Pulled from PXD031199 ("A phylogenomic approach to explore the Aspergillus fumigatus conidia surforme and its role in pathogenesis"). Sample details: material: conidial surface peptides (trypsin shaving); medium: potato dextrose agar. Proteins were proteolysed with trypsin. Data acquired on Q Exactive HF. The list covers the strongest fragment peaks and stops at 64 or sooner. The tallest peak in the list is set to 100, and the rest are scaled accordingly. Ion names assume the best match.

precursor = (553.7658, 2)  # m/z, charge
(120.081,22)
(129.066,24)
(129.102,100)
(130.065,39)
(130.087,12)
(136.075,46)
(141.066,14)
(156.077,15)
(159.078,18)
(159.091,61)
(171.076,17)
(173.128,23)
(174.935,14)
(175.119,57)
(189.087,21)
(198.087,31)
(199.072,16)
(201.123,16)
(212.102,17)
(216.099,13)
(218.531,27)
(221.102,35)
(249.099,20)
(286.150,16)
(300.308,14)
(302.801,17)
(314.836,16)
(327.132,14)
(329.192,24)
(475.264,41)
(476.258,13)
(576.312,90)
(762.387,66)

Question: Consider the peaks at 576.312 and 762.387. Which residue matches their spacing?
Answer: gap=186.075; residue=tryptophan (W); residue mass=186.079

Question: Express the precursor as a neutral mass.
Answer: The expression (m/z − 1.00728) × 2 evaluates to 1105.517 Da.

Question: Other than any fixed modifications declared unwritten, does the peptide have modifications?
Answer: No, none.

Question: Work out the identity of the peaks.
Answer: y1 (175.119), y4 (475.264), y5 (576.312), y6 (762.387), b2 (129.066), b3 (216.099), y2-NH3 (286.150), b3-H2O (198.087), b4-H2O (327.132), internal AS-H2O (141.066), internal AS (159.078), imm W (159.091)

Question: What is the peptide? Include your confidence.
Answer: GASEWTTAQR
Posterior probability: 99%
Also possible: none found

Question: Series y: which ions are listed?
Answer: y1, y4, y5 and y6.